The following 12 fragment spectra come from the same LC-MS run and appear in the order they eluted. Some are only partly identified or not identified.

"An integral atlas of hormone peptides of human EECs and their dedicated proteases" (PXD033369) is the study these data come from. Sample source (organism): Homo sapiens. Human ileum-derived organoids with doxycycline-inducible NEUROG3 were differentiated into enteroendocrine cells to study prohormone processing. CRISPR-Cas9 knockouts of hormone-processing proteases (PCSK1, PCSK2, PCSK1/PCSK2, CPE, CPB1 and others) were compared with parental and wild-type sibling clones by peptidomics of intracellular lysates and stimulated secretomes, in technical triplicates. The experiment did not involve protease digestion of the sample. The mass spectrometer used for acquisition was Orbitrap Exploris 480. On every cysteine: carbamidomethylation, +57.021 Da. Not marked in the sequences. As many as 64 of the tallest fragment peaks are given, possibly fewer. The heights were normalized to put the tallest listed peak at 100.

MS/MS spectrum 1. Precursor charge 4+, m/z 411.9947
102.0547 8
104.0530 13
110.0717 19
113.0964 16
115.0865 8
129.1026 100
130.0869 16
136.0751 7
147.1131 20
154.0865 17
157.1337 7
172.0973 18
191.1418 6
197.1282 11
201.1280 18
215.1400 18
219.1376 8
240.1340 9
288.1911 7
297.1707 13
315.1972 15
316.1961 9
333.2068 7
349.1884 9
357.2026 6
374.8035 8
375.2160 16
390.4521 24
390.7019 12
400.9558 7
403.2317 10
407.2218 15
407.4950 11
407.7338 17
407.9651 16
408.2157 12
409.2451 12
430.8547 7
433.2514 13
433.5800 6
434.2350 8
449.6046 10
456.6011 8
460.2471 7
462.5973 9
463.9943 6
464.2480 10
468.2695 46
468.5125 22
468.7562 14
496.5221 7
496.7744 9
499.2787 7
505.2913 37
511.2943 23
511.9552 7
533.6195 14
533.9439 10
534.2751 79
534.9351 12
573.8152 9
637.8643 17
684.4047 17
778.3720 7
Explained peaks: 102.05 = Imm-E, 104.05 = Imm-M, 129.10 = y1-H2O, 130.09 = y1-NH3, 147.11 = y1, 215.14 = a2, 349.19 = y3, 407.50 = prec-H2O^4+, 407.73 = prec-NH3^4+, 409.25 = b10^3+, 456.60 = b12^3+, 460.25 = y8^2+, 468.27 = y12^3+, 511.29 = y13^3+, 573.82 = y10^2+, 637.86 = y11^2+, 684.40 = b12^2+
Shortlist:
1. LEKKARLKEEAAMK (confidence 0.98)
Theoretical neutral mass: 1643.9393 Da
Explained intensity: 36%
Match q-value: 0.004
Source protein: Protein FAM162A (FAM162A, Q96A26)
Residues: 137-150
Order taken from the database: A5-R6, L7-E10

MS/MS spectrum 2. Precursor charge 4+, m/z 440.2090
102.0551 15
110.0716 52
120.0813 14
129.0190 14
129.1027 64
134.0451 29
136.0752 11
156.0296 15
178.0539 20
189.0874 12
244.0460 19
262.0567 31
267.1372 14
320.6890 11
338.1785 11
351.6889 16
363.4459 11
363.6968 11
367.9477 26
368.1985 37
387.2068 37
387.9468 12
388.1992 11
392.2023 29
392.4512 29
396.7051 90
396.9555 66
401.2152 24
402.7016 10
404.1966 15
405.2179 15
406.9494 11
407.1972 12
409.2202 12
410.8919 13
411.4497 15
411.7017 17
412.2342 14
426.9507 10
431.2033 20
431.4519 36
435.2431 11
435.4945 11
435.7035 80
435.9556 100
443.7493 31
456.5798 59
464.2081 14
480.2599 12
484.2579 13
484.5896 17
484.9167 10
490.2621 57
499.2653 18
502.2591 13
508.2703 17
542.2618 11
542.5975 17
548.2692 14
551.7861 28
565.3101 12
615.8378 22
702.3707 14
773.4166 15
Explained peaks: none made
Shortlist: unknown

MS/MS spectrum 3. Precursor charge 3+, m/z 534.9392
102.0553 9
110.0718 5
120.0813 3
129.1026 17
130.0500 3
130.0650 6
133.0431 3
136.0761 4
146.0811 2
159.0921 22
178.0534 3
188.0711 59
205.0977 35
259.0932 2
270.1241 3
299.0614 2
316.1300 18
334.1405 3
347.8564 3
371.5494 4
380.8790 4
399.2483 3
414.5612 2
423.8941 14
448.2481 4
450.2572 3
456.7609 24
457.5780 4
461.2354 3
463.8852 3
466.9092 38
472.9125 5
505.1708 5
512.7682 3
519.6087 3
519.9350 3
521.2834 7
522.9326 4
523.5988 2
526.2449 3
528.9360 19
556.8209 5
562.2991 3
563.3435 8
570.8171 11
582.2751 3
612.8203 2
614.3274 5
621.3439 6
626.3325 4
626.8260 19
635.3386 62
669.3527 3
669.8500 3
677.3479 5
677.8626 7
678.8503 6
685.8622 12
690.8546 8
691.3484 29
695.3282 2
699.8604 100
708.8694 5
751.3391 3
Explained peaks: 102.06 = Imm-E, 159.09 = Imm-W, 205.10 = y1, 259.09 = EE internal, 316.13 = y2-H2O, 334.14 = y2, 399.25 = b6^2+, 448.25 = b7-NH3^2+, 456.76 = b7^2+, 512.77 = b8-NH3^2+, 521.28 = b8^2+, 528.94 = prec-H2O^3+, 562.30 = b9-NH3^2+, 570.82 = b9^2+, 626.33 = b10-H2O^2+, 626.83 = b10-NH3^2+, 635.34 = b10^2+, 690.85 = b11-H2O^2+, 691.35 = b11-NH3^2+, 699.86 = b11^2+
Shortlist:
1. ARRRKEDEVEEW (confidence 0.98)
Theoretical neutral mass: 1601.7910 Da
Explained intensity: 57%
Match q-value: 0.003
Source protein: Ezrin (EZR, P15311)
Residues: 434-445
Order taken from the database: A1-E6

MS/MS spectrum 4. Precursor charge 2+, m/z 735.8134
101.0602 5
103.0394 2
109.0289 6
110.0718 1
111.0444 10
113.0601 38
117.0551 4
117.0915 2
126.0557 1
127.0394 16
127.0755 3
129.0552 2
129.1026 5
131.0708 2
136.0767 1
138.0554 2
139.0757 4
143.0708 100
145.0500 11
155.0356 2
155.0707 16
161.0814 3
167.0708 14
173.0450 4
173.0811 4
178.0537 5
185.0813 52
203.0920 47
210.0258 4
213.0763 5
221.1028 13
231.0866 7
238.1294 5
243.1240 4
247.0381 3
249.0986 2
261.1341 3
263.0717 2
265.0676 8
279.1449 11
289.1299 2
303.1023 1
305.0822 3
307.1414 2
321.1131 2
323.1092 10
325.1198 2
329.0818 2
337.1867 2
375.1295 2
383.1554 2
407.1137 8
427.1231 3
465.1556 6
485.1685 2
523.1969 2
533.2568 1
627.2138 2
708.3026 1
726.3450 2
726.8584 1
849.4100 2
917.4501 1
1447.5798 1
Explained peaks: none made
Shortlist: unassigned

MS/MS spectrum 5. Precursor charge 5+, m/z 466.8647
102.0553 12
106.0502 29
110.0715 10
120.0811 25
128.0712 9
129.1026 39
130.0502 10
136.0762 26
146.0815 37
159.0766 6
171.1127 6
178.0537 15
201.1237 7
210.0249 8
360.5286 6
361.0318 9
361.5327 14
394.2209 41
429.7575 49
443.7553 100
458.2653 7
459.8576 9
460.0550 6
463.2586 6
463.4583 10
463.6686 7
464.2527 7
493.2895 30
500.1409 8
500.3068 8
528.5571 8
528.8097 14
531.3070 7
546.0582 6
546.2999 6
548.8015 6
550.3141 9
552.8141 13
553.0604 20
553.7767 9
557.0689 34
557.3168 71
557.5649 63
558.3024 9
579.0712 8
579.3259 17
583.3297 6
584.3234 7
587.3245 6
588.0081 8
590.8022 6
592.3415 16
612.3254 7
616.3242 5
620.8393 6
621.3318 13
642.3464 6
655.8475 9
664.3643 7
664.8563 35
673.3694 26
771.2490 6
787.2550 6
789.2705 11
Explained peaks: 106.05 = y1, 120.08 = Imm-F, 394.22 = b6^2+, 443.76 = b7^2+, 463.26 = b12^3+, 463.46 = prec-NH3^5+, 493.29 = b8^2+, 583.33 = b10-H2O^2+, 592.34 = b10^2+, 616.32 = y12-NH3^2+, 664.36 = y13-H2O^2+, 664.86 = y13-NH3^2+, 673.37 = y13^2+
Shortlist:
1. NRRFVNVVPTFGKKKGPNANS (confidence 0.90)
Theoretical neutral mass: 2329.2767 Da
Explained intensity: 32%
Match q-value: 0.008
Source protein: Ubiquitin-like FUBI-ribosomal protein eS30 fusion protein (FAU, P62861)
Residues: 113-133
Order taken from the database: N1-N6, P9-T10, F11-G12, K13-N20

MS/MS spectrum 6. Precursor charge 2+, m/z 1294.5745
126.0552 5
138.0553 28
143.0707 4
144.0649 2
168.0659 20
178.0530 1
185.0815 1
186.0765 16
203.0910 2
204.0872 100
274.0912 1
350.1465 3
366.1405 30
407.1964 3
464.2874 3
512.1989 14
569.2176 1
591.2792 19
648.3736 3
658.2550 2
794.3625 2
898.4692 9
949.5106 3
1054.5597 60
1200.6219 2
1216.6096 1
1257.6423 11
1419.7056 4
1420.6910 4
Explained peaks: none made
Shortlist: none found

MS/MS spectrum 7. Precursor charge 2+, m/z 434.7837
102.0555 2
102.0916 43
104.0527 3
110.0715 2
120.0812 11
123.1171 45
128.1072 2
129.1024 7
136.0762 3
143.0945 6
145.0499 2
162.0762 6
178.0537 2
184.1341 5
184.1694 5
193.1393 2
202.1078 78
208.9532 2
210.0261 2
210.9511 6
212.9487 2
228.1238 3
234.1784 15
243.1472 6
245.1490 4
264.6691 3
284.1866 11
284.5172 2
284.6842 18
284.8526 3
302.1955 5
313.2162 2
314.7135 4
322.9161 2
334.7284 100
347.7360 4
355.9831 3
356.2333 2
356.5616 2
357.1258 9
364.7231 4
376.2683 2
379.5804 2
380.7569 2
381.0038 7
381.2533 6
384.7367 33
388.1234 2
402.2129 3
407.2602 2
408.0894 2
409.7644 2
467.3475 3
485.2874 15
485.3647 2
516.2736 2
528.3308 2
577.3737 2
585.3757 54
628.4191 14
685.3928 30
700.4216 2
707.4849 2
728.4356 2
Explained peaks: none made
Shortlist: not identified

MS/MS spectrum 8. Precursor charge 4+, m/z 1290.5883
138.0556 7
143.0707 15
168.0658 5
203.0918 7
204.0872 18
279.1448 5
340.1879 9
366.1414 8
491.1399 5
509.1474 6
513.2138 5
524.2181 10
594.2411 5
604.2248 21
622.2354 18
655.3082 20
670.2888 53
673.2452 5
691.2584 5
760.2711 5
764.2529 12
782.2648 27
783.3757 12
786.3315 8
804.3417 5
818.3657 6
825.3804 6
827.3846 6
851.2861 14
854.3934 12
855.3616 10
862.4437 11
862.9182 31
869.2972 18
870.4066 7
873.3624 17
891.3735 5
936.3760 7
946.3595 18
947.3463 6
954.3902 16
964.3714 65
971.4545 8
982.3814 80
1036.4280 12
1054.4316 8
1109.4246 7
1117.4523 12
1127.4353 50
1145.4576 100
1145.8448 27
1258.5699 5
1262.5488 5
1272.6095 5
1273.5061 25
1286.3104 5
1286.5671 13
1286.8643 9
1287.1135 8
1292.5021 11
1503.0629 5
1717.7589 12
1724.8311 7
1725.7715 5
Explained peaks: none made
Shortlist: no confident match

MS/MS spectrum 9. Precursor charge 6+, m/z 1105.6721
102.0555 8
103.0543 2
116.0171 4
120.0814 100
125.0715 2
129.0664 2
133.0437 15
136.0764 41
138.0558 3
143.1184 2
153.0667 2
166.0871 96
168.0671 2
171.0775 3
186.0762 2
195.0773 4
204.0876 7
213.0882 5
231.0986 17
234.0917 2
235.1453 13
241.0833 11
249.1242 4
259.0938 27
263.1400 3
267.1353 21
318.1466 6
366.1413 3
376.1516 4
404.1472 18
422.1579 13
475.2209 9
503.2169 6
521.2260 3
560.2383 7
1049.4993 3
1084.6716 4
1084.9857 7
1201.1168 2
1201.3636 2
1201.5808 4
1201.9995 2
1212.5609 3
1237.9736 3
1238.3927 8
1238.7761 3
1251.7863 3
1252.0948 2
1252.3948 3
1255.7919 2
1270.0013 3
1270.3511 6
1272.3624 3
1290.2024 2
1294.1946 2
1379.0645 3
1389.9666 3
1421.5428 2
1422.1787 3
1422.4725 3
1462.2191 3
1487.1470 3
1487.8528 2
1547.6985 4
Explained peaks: none made
Shortlist: unassigned

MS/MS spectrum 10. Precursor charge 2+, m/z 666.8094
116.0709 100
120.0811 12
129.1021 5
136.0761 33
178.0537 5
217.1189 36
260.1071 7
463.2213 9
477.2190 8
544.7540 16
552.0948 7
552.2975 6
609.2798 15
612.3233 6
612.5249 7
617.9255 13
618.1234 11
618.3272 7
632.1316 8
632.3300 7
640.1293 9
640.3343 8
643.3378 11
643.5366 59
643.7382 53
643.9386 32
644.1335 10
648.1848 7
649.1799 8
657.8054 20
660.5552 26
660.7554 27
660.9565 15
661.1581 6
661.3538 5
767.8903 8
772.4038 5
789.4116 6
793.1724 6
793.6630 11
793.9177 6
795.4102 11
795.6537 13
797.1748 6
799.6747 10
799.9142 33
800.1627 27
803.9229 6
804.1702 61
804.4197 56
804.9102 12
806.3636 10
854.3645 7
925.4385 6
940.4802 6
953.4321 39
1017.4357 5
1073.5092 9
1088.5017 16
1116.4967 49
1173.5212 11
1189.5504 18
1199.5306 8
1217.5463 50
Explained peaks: 116.07 = y1, 120.08 = Imm-F, 136.08 = Imm-Y, 217.12 = y2, 260.11 = b2, 477.22 = b8^2+, 609.28 = b10^2+, 657.81 = prec-H2O^2+, 806.36 = b7, 925.44 = a8, 953.43 = b8, 1073.51 = y9, 1088.50 = a9, 1116.50 = b9, 1189.55 = a10, 1199.53 = b10-H2O, 1217.55 = b10
Shortlist:
1. VCGERGFFYTP (confidence 0.85)
2. something else (confidence 0.15)
Theoretical neutral mass: 1331.5969 Da
Explained intensity: 39%
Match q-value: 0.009
Order taken from the database: V1-C2, G3-F7

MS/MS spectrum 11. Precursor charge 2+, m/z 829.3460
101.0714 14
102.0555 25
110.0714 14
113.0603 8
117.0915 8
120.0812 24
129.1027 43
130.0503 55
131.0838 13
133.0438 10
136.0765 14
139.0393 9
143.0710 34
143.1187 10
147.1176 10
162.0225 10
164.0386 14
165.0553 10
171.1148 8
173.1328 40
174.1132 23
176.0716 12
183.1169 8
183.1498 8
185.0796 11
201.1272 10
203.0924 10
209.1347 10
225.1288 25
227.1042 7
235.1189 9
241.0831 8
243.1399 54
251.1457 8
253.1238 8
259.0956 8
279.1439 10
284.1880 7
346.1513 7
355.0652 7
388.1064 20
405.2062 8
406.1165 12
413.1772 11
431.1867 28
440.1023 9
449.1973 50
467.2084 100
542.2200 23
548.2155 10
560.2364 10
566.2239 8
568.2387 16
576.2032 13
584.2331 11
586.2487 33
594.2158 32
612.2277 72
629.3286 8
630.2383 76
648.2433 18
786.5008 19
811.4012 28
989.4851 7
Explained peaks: none made
Shortlist: unknown

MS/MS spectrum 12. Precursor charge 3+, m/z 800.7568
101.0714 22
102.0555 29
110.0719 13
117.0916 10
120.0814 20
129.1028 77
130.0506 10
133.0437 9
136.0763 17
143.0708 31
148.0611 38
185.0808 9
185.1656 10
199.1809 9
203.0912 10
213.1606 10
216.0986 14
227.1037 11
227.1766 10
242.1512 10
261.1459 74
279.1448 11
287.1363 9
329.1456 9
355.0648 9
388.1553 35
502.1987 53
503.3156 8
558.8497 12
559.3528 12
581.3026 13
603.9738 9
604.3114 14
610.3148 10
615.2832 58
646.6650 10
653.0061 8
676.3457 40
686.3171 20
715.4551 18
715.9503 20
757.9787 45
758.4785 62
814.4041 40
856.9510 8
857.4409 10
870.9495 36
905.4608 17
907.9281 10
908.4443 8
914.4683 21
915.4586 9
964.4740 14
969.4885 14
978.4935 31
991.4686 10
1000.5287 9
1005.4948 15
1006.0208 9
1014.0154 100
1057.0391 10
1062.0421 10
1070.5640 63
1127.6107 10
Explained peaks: 101.07 = Imm-Q, 102.06 = Imm-E, 120.08 = Imm-F, 130.05 = y1-H2O, 148.06 = y1, 185.17 = a2, 213.16 = b2, 261.15 = y2, 287.14 = SQA internal, 814.40 = b15^2+, 870.95 = b16^2+, 905.46 = b17-H2O^2+, 914.47 = b17^2+, 969.49 = b18-H2O^2+, 978.49 = b18^2+, 1005.49 = b19-NH3^2+, 1014.02 = b19^2+, 1062.04 = b20-NH3^2+, 1070.56 = b20^2+
Shortlist:
1. IVKPNGEKPDEFESGISQALLE (confidence 0.90)
Theoretical neutral mass: 2399.2220 Da
Explained intensity: 41%
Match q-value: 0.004
Source protein: Small ribosomal subunit protein eS7 (RPS7, P62081)
Residues: 8-29
Order taken from the database: I1-V2, K3-G15